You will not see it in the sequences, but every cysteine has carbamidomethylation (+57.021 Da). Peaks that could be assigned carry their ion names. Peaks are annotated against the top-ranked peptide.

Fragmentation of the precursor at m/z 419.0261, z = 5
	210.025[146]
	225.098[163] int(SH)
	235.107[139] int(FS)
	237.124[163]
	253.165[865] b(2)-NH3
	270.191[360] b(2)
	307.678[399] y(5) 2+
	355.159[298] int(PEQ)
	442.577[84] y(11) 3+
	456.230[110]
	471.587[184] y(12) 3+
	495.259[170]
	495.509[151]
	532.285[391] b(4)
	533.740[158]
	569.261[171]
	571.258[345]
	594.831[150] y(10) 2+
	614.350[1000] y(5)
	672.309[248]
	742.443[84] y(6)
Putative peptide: LRFDFSHFEAVKPEQIK
Est. probability: 0.45
Other possibilities: LRFDFSHFEAVKPEQLK (0.45)
Mass alone cannot separate the I and L versions.

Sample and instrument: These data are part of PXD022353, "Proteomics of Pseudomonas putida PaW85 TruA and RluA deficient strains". The sample was prepared from Pseudomonas putida KT2440. Recorded for this sample: strain: PaW85 (KT2440 isogenic); material: whole cells; genotype: wild type; medium: M9 glucose + casamino acids; time: mid-log phase. For digestion, trypsin was used. The experiment used LTQ Orbitrap XL as its mass spectrometer.